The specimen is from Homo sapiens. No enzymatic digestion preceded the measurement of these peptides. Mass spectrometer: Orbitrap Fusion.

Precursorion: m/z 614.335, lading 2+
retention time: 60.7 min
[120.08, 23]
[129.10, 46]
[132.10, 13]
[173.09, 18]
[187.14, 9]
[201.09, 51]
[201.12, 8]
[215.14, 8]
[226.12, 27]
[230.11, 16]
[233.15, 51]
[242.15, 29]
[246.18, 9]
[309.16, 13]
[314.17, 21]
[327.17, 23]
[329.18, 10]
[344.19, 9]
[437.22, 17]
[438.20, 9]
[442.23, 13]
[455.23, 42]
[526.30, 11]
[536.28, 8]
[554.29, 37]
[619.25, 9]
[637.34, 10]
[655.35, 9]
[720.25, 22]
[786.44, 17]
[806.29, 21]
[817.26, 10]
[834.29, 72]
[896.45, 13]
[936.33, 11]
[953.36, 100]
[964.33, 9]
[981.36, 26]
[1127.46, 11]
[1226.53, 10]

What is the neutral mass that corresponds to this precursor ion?
The neutral mass is 1226.655 Da, from (m/z − 1.00728) × 2.

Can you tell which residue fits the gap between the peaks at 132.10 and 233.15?
Taking the difference yields 101.05, in agreement with threonine (T), residue mass 101.05.

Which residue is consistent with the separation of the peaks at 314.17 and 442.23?
Spacing 128.06 -> glutamine (Q), residue mass 128.06.

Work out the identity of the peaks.
132.10 is y1 +L, 233.15 is y2 +T, 786.44 is y7, 201.09 is b2 +AE, 314.17 is b3 +I, 442.23 is b4 +Q, 896.45 is b8, 215.14 is y2-H2O, 173.09 is a2, 309.16 is internal PQT-H2O, 327.17 is internal PQT, 329.18 is internal TQV, 455.23 is internal QPQT, 554.29 is internal PQTQV

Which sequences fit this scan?
AEIQPQTQVTL (very strong, 99%)

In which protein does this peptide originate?
Inactive tyrosine-protein kinase 7 (PTK7, Q13308), residues 138 to 148.